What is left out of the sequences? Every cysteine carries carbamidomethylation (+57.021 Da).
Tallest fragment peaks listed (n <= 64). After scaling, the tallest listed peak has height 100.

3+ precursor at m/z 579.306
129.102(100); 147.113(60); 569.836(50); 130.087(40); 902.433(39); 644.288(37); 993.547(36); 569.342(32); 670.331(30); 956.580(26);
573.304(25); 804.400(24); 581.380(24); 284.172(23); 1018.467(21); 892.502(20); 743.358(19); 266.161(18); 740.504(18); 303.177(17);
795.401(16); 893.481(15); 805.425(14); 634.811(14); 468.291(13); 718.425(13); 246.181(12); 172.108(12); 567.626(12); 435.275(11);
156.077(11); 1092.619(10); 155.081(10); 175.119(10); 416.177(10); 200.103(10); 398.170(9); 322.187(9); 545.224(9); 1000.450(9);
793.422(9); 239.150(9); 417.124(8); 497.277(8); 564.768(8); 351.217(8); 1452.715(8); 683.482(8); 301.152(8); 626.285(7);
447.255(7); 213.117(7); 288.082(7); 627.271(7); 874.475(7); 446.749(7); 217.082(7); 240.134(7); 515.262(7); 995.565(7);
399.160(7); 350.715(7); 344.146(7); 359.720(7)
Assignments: 129.102 y_1-H2O, 130.087 y_1-NH3, 147.113 y_1, 266.161 y_2-H2O, 284.172 y_2, 288.082 int. GDD, 301.152 b_3, 322.187 int. HLA, 344.146 int. DEV, 359.720 y_6(2+), 398.170 b_4-H2O, 416.177 b_4, 417.124 int. GDDE, 446.749 y_8(2+), 447.255 y_8(2+) 13C, 468.291 y_4, 497.277 y_9(2+), 545.224 b_5, 573.304 prec-H2O(3+), 581.380 y_5, 626.285 b_6-H2O, 627.271 b_6-NH3, 634.811 b_12(2+), 644.288 b_6, 670.331 b_13(2+), 718.425 y_6, 743.358 b_7, 795.401 b_15(2+), 804.400 y_15(2+), 874.475 y_8-H2O, 892.502 y_8, 993.547 y_9, 1000.450 b_10-H2O, 1018.467 b_10, 1092.619 y_10, 1452.715 b_14
Peptide: KGDDEVVTSSHLAIHK
Certainty: 0.99
Other contenders: nothing close
Share of listed intensity explained: 64%
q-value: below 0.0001
Precursor neutral mass: 1734.896 Da
Residues the ladder does not order: G2-D3

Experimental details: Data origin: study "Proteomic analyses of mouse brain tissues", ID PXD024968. The sample was prepared from Mus musculus. Enzymatic digestion was performed using trypsin. Data were collected with HCD fragmentation on Q Exactive HF.